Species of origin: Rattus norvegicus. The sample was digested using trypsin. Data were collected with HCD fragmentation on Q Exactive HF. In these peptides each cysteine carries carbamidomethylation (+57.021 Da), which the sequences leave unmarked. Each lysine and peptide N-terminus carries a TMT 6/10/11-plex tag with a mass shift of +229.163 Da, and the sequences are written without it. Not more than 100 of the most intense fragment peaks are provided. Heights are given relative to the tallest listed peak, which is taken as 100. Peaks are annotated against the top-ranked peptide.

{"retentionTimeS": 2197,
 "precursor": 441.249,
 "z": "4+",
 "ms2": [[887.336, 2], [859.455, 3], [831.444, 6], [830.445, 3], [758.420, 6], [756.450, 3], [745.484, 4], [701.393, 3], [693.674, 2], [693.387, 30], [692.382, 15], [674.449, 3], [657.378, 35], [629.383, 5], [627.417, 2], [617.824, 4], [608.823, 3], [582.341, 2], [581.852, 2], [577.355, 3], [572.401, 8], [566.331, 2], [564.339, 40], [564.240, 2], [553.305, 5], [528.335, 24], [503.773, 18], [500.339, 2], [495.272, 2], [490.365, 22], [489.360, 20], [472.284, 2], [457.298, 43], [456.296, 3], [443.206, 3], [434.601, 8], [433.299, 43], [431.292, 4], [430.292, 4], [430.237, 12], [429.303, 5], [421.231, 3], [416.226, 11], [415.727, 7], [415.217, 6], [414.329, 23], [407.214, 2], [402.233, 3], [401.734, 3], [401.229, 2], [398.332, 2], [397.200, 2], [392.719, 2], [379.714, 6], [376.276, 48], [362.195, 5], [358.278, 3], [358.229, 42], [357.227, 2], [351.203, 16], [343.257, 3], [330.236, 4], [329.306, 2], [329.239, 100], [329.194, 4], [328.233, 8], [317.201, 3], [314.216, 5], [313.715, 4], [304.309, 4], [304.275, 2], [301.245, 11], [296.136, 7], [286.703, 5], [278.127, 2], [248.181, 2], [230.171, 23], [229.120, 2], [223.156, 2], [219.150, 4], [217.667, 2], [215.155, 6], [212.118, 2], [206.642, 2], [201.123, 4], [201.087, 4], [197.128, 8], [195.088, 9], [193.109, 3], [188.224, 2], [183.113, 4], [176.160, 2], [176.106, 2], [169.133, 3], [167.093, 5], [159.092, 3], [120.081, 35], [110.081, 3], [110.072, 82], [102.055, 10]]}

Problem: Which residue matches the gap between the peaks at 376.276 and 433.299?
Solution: The gap equals 57.023 and corresponds to glycine (G), which has a residue mass of 57.021.

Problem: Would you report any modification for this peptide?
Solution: No, there is none to report.

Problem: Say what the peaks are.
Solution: 376.276 y1 | 433.299 y2 | 564.339 y3 | 701.393 y4 | 351.203 y4++ | 758.420 y5 | 379.714 y5++ | 430.237 y6++ | 503.773 y7++ | 553.305 y8++ | 617.824 y9++ | 358.229 b1 | 457.298 b2 | 528.335 b3 | 657.378 b4 | 756.450 b5 | 421.231 y6-H2O++ | 608.823 y9-H2O++ | 330.236 a1 | 429.303 a2 | 500.339 a3 | 629.383 a4 | 167.093 GH-CO internal | 195.088 GH internal | 201.087 AE internal | 201.123 EV-CO internal | 229.120 EV internal | 278.127 TGH-H2O internal | 296.136 TGH internal | 443.206 FTGH internal | 102.055 Imm-E | 110.072 Imm-H | 120.081 Imm-F | 230.171 intact tag

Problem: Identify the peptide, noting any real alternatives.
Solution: QVAEVFTGHMGK
Match confidence: confident
Competing matches: nothing close

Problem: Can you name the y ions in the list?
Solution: y1, y2, y3, y4, y5, y6, y7, y8 and y9.

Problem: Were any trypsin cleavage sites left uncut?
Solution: No missed sites.

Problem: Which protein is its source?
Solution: ATP synthase F(1) complex catalytic subunit beta, mitochondrial (Atp5f1b, P10719), residues 469 to 480 (shared; other genes: 1).

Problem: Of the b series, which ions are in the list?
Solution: b1, b2, b3, b4 and b5.